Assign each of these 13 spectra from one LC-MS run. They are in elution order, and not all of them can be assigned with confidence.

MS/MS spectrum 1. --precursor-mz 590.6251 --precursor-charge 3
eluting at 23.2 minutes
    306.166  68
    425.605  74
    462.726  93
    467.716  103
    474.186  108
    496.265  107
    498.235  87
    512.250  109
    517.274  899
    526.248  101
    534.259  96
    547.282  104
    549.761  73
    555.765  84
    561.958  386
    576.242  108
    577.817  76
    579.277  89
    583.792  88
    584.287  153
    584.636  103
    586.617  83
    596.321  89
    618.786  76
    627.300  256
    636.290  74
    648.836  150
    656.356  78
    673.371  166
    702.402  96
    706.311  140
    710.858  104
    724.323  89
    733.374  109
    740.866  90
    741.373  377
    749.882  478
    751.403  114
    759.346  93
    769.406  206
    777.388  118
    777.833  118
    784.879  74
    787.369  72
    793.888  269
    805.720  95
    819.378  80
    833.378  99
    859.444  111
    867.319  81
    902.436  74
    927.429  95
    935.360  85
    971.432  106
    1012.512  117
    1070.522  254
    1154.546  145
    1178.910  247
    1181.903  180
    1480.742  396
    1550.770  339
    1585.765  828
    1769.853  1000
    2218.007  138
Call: SPSW(+15.99)QRPNQGVPSTGR
Confidence: tentative, 40%
Competing matches: none of these, tentative, 60%
Measured neutral mass: 1768.853 Da
Fragment assignments:
- QRPN internal, 496.265
- y5, 517.274
- b11-NH3++, 618.786
- b11++, 627.300
- y12++, 648.836
- y7, 673.371
- y13-H2O++, 740.866
- y13-NH3++, 741.373
- y13++, 749.882
- y14-NH3++, 784.879
- y10, 1012.512
- b10, 1154.546
- y13-H2O, 1480.742
- y14, 1585.765

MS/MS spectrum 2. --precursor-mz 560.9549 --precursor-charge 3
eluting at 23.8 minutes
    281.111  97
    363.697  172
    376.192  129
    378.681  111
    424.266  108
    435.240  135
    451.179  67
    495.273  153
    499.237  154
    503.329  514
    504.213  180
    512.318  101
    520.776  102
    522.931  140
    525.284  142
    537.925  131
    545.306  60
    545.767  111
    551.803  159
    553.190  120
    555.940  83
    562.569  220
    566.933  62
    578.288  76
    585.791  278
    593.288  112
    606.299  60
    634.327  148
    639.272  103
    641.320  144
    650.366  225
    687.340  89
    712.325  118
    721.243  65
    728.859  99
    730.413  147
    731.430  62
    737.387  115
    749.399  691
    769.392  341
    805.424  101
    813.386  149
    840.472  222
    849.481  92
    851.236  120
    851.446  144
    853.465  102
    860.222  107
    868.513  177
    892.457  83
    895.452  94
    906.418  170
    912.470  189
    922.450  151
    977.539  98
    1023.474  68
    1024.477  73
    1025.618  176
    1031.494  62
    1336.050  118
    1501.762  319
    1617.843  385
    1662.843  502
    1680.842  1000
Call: QRVQEQVM(+31.99)M(+15.99)TVKR
Confidence: tentative, 40%
Competing matches: none of these, tentative, 60%
Measured neutral mass: 1679.843 Da
Fragment assignments:
- b6-H2O++, 376.192
- b4-NH3, 495.273
- y4, 503.329
- y5, 650.366
- y6-CH4SO, 749.399
- b6, 769.392
- y6, 813.386
- b7-NH3, 851.446
- y7, 912.470
- b8, 1031.494
- parent, 1680.842

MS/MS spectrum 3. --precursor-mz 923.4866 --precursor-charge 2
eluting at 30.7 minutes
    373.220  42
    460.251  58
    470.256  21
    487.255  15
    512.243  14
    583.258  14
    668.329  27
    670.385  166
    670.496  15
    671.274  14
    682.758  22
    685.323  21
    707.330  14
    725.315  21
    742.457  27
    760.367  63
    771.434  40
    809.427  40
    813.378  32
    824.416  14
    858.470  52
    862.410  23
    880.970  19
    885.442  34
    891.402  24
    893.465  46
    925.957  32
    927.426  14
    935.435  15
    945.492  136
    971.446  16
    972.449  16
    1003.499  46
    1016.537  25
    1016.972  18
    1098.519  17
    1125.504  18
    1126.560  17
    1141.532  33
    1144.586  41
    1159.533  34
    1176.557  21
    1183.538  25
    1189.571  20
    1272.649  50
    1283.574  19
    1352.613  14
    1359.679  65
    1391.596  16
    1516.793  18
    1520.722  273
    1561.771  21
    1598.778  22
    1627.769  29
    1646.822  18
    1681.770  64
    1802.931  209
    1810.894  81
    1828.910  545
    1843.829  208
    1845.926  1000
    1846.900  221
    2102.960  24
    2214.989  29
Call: RATRSGAQASSTPLSPTR as its M+2 isotope
Confidence: confident, 99%
Modified residues: none | Measured neutral mass: 1844.959 Da (M+2 peak) | Residues the ladder does not order: R1-R4, G6-A7, P13-L14, P16-R18
Fragment assignments:
- y3, 373.220
- y4, 460.251
- y6, 670.385
- y7, 771.434
- y8, 858.470
- y9, 945.492
- y10, 1016.537
- y11, 1144.586
- y13, 1272.649
- y14, 1359.679

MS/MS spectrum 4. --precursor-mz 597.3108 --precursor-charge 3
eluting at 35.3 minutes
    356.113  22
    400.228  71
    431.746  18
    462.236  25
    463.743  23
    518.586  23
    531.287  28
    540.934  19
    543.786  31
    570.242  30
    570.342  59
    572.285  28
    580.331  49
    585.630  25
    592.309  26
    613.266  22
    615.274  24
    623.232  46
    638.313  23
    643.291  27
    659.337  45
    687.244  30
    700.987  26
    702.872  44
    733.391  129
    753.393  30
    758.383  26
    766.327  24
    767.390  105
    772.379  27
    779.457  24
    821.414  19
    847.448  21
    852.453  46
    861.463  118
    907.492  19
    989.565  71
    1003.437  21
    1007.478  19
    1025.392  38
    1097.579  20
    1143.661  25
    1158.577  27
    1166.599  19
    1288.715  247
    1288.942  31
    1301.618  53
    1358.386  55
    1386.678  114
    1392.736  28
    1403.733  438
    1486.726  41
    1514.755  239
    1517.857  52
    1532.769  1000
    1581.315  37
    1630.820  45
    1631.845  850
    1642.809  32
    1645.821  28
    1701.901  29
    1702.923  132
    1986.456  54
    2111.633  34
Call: none found
Measured neutral mass: 1788.911 Da

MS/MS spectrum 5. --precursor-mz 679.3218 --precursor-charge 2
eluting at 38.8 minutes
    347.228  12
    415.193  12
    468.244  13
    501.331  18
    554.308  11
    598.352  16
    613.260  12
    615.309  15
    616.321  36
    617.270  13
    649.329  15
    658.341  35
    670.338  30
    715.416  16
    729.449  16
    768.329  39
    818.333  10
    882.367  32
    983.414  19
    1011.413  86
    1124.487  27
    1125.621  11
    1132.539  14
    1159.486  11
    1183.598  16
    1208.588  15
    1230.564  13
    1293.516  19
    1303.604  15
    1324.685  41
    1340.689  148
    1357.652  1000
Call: RW(+3.99)EYENELSK
Confidence: doubtful, 35%
Competing matches: none of these, leaning, 65%
Measured neutral mass: 1356.629 Da
Fragment assignments:
- y3, 347.228
- b5, 768.329
- b6, 882.367
- a7, 983.414
- b7, 1011.413
- b8, 1124.487

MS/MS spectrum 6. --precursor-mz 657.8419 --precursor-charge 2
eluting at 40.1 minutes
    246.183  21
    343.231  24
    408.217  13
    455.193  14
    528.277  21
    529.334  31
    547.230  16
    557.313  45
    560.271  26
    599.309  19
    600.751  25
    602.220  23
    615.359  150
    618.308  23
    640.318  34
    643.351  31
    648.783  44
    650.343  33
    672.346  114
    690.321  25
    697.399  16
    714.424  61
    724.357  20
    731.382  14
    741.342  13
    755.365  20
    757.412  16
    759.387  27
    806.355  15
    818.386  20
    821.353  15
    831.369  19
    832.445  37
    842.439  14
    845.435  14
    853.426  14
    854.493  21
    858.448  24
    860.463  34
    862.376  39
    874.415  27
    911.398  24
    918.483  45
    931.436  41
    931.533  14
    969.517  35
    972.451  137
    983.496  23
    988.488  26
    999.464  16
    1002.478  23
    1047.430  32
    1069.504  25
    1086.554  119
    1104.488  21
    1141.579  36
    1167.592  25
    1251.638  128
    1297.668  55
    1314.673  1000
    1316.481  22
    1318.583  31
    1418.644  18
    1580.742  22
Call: GRVPFN(+0.98)GQDPVK
Confidence: tentative, 50%
Competing matches: none of these, tentative, 50%
Measured neutral mass: 1313.669 Da
Fragment assignments:
- y2, 246.183
- y3, 343.231
- b5, 557.313
- y6, 643.351
- b6, 672.346
- y7-NH3, 741.342
- b9, 972.451
- y9, 1002.478
- b10, 1069.504
- parent, 1314.673

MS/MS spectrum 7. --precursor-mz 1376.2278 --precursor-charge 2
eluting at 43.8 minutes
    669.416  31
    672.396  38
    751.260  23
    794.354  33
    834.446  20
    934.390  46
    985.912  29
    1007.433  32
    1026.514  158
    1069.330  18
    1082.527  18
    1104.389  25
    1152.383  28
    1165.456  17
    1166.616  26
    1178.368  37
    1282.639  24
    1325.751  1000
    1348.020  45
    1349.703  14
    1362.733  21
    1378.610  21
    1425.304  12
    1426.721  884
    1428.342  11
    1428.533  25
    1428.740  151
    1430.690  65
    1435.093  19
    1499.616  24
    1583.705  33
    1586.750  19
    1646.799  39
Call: no peptide assigned
Measured neutral mass: 2750.441 Da

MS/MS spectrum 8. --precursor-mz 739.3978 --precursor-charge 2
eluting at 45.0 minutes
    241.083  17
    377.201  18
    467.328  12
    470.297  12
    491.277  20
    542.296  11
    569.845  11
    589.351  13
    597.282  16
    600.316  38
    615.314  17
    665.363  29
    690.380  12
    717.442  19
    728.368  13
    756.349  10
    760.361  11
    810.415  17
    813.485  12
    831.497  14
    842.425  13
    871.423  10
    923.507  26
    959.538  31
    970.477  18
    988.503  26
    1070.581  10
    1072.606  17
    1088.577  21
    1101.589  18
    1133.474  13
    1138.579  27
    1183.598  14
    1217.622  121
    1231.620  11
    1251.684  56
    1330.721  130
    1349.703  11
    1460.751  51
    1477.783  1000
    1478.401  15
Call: FLEQ(+0.98)QNKVLETK
Confidence: fairly confident, 90%
Competing matches: FLEQQ(+0.98)NKVLETK, doubtful, 5%
Modified residues: deamidation on Q4 | Measured neutral mass: 1476.781 Da | Residues the ladder does not order: E10-K12
Fragment assignments, taking the likeliest candidate:
- y3, 377.201
- KVLE internal, 470.297
- b9-H2O++, 542.296
- y5, 589.351
- y10-H2O++, 600.316
- y6, 717.442
- y7-H2O, 813.485
- y7, 831.497
- b7-H2O, 871.423
- y8, 959.538
- b8-H2O, 970.477
- b8, 988.503
- y9-H2O, 1070.581
- y9, 1088.577
- b9, 1101.589
- y10, 1217.622
- y11, 1330.721
- parent, 1477.783

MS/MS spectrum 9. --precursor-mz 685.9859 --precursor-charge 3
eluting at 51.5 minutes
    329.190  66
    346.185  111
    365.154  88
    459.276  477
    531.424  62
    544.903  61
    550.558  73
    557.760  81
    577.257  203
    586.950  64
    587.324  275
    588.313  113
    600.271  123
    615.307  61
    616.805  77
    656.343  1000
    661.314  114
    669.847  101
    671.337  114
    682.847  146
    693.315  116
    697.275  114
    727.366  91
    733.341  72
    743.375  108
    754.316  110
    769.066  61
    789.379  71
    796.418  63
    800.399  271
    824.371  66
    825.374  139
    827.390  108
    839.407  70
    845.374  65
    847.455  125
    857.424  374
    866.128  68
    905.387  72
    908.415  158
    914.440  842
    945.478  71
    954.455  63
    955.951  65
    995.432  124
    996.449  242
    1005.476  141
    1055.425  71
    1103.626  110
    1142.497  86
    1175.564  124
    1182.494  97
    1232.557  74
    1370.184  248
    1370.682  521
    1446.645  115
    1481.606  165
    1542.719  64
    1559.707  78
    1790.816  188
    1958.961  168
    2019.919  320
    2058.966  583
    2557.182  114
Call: not identified
Measured neutral mass: 2054.936 Da

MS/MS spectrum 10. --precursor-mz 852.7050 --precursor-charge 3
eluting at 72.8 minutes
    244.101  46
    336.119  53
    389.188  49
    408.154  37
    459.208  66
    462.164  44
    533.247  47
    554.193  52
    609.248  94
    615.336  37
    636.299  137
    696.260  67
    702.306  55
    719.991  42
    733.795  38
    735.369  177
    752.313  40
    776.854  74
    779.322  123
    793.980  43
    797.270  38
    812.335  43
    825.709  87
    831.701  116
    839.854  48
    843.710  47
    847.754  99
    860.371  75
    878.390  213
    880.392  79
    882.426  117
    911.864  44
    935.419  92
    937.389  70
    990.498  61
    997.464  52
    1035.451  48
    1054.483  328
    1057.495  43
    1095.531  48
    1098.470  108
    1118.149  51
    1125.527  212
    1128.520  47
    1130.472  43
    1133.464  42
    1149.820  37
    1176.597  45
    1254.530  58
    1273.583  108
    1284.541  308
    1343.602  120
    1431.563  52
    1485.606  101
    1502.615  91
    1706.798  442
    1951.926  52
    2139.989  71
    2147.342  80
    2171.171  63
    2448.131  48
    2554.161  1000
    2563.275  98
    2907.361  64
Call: unassigned
Measured neutral mass: 2555.093 Da

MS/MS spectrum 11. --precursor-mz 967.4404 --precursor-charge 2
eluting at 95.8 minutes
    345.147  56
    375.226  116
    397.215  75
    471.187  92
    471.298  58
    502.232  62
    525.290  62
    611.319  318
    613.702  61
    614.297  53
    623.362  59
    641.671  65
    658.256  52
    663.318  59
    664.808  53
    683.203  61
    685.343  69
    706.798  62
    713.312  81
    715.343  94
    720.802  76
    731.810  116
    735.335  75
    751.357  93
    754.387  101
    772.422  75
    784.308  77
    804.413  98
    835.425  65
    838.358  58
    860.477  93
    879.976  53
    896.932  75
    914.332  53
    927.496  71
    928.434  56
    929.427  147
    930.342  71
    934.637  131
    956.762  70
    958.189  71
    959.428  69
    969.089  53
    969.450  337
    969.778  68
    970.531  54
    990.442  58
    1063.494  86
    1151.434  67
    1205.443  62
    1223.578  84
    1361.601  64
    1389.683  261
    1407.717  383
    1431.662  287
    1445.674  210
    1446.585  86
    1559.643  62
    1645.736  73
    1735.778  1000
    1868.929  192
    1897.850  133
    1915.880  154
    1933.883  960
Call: no peptide assigned
Measured neutral mass: 1932.866 Da

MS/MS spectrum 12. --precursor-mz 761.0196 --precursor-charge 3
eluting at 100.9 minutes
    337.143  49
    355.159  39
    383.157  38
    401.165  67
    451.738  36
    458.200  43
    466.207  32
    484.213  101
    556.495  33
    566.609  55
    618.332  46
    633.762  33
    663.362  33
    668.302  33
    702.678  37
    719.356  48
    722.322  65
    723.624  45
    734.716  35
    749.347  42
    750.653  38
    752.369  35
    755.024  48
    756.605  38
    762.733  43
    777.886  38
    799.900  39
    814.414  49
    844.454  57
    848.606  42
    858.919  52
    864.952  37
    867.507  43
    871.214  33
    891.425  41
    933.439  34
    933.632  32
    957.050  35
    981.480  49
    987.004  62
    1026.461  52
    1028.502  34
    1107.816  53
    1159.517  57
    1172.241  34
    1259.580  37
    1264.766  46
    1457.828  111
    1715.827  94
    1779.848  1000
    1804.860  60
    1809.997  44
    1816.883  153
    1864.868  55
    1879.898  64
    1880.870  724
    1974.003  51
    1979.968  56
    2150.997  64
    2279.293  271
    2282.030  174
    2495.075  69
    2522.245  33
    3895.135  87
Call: unknown
Measured neutral mass: 2280.037 Da

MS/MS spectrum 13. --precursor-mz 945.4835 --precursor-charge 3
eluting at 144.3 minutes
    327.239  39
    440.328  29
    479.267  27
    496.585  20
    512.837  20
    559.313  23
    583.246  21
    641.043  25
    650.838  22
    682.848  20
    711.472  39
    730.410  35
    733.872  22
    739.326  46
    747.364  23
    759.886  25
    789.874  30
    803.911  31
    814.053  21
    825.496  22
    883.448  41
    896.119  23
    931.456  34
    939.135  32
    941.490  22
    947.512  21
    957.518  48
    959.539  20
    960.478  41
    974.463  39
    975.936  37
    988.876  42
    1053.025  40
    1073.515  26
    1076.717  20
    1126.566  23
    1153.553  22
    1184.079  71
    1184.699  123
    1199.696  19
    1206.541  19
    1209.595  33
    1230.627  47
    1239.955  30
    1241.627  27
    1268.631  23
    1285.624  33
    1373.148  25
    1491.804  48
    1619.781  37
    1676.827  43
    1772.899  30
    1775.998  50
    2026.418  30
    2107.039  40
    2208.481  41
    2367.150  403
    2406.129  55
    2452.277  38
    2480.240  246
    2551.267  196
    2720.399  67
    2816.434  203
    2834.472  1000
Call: LGLALN(+0.98)FSVFHYEIANSPEEAISLAK
Confidence: doubtful, 30%
Competing matches: LGLALNFSVFHYEIAN(+0.98)SPEEAISLAK, doubtful, 20%; none of these, tentative, 50%
Measured neutral mass: 2833.429 Da
Fragment assignments, taking the likeliest candidate:
- y9++, 479.267
- b7, 730.410
- y9, 957.518
- y19++, 1053.025
- y20++, 1126.566
- y21++, 1184.079
- b16-H2O, 1772.899
- y21, 2367.150
- y22, 2480.240
- y23, 2551.267
- parent, 2834.472

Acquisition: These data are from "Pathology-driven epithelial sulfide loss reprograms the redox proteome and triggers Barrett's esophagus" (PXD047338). The sample was prepared from Homo sapiens. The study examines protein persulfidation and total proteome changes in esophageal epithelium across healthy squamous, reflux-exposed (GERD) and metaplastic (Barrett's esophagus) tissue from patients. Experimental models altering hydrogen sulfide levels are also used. The sample: material: esophageal biopsy. Proteins were digested with trypsin. The experiment used timsTOF Pro 2 as its mass spectrometer.